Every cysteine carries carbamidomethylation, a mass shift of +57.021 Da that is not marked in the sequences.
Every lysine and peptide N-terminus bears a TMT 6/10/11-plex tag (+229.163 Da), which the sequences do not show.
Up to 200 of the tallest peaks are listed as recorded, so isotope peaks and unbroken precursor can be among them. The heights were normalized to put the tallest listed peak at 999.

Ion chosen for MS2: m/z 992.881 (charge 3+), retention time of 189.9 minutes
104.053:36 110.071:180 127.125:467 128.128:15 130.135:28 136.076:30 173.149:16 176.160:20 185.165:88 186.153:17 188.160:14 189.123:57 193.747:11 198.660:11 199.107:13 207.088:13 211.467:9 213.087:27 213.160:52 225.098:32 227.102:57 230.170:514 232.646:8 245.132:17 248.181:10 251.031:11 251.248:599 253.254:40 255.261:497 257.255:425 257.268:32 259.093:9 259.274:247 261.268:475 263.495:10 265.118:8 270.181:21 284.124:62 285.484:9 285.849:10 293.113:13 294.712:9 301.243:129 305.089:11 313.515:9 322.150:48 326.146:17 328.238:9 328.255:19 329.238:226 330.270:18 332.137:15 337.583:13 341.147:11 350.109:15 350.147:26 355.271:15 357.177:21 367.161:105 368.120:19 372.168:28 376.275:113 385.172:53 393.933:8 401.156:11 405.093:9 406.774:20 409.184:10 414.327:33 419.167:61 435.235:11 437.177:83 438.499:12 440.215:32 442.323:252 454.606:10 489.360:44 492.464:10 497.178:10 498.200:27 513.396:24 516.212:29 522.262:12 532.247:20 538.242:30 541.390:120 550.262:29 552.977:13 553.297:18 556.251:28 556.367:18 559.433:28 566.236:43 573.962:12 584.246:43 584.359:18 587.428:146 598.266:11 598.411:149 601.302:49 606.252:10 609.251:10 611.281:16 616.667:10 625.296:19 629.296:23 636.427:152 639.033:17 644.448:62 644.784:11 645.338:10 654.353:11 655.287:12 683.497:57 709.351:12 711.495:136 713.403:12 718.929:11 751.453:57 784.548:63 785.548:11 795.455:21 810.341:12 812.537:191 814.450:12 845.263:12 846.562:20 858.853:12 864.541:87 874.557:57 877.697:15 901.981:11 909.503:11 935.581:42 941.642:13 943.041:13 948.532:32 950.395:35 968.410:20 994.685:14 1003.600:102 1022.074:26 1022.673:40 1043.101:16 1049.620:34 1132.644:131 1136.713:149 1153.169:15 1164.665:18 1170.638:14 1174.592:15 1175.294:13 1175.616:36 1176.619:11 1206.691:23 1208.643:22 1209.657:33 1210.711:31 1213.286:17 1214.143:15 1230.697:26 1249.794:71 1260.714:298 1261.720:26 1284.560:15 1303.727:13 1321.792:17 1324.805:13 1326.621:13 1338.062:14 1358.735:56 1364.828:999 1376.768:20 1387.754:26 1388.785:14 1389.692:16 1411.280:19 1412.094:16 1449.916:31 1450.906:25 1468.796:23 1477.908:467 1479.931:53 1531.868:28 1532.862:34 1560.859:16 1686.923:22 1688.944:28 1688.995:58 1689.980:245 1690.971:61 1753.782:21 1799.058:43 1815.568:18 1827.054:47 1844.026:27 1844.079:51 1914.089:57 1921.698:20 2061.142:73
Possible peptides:
1. KGPAPLNLDIPDHSFPEGTMLVIG [0.99]
Bonds covered: 13 of 23
Observed mass: 2975.621 Da
Order not fixed by the main ion series: P3-A4, P5-L6, P11-D12, P16-V22, I23-G24
Peak labels: b9 at 1364.828, whole tag at 230.170, reporter at 127.125, b10 at 1477.908, b12 at 1689.980, b4 at 812.537, imm H at 110.071, b7 at 1136.713, b1 at 587.428, int(PDHS) at 437.177, b15 at 2061.142, b8 at 1249.794, a4 at 784.548, int(PEG) at 284.124, b2 at 644.448, b12 isotope at 1690.971, b14 at 1914.089, y2 at 189.123, int(PEGT) at 385.172, b13 at 1827.054, int(PDHSF) at 584.246, a13 at 1799.058, b6 at 1022.673, imm M at 104.053, b14-H2O++ at 948.532, a10 at 1449.916, int(PEGTM) at 516.212, reporter at 130.135, a1 at 559.433, int(HSF) at 372.168, b15-H2O++ at 1022.074, int(PDH) at 350.147, int(PEGTML) at 629.296, y3-H2O at 270.181, b4++ at 406.774, int(PLNLD) at 553.297, b19-H2O++ at 1214.143, reporter at 128.128, a6 at 994.685, a4 isotope at 785.548
Likely interfering peptide: VLVGLYEEPEKPNNALDFLK, 3+, precursor 992.57. Ions: y1 at 376.275, b2 at 442.323, y2 at 489.360, b3 at 541.390, b4 at 598.411, y3 at 636.427, b5 at 711.495, y4 at 751.453, y5 at 864.541, b6 at 874.557, b7 at 1003.600, y7 at 1049.620, b8 at 1132.644, y9 at 1260.714, b10 at 1358.735

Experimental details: The sample comes from Mytilus galloprovincialis. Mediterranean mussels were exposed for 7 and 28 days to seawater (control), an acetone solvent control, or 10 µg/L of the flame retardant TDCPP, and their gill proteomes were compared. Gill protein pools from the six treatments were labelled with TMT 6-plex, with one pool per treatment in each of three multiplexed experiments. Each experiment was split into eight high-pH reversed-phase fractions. Experimental condition: run type: fraction series; material: gills; mixed conditions: control, solvent control (acetone) and TDCPP 10 µg/L at 7 and 28 days; extract: high pH reversed-phase peptide fraction; fraction: fraction 6. Digest: trypsin. Spectrometer: LTQ Orbitrap Elite.